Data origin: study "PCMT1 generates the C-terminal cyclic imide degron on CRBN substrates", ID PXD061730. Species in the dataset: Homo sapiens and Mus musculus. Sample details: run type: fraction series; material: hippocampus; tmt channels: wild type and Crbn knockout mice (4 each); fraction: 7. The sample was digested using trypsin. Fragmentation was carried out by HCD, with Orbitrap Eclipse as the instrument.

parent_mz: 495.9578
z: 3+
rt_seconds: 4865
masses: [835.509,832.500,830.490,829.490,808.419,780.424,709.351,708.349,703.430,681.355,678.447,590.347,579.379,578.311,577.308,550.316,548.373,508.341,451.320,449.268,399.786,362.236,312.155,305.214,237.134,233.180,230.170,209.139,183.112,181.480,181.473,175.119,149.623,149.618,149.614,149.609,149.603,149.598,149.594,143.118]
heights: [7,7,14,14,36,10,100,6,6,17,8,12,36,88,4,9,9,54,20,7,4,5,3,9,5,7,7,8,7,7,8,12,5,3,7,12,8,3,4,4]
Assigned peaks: y1 +K[TMTpro] at 451.320 | y2 +G at 508.341 | y3 +A at 579.379 | y4 +V at 678.447 | b1 +[TMTpro]-G at 362.236 | b2 +S at 449.268 | b3 +E at 578.311 | b4 +M at 709.351 | b5 +V at 808.419 | a3 at 550.316 | a4 at 681.355 | a5 at 780.424 | tag ion at 305.214
Candidates, best first: {"[TMTpro]-GSEMVVAGK[TMTpro]": 0.99}
Elemental formula: C52[13C]14H114N12[15N]4O19S | Calculated monoisotopic mass: 1484.8518 Da | Intensity explained: 68% | Cleavages seen: 8 of 8 | Order not shown by the fragments: none